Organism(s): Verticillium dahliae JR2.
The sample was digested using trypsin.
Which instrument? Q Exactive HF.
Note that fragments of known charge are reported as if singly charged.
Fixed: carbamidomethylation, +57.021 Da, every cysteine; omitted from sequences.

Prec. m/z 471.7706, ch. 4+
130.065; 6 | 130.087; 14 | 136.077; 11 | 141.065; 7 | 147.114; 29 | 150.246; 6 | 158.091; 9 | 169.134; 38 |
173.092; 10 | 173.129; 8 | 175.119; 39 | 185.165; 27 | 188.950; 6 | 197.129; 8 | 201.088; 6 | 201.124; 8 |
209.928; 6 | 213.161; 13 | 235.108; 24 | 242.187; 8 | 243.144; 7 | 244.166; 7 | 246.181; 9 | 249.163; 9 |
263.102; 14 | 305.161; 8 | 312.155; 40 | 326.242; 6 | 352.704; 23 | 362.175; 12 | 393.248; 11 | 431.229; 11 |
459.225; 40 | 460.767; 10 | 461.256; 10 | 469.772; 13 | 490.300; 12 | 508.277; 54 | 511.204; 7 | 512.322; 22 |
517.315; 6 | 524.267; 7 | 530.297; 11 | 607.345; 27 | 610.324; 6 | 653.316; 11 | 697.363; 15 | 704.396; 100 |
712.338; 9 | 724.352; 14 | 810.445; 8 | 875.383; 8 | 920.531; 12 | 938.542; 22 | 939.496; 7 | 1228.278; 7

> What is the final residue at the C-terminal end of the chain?
Lysine (K).

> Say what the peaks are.
147.114 y1, 246.181 y2, 393.248 y3, 197.129 y3++, 508.277 y4, 607.345 y5, 704.396 y6, 352.704 y6++, 242.187 b2, 938.542 b9, 469.772 b9++, 130.087 y1-NH3, 920.531 b9-H2O, 460.767 b9-H2O++, 461.256 b9-NH3++, 517.315 b10-H2O++, 173.129 int(LS-CO), 201.124 int(LS), 235.108 int(DF-CO), 263.102 int(DF), 312.155 int(PVD), 459.225 int(PVDF)

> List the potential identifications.
KLDARPGLSLEPVDFVK (0.99)

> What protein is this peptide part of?
Pyruvate carboxylase (BJF96_g10125, A0AA45AGV3), residues 984 to 1000 (other genes whose proteins hold it: 1).

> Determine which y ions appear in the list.
y1, y2, y3, y4, y5 and y6.

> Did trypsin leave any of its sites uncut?
n = 1; after K1.

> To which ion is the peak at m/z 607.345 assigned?
The m/z 607.345 peak is y5, meaning the last 5 residues (VDFVK), charge 1+.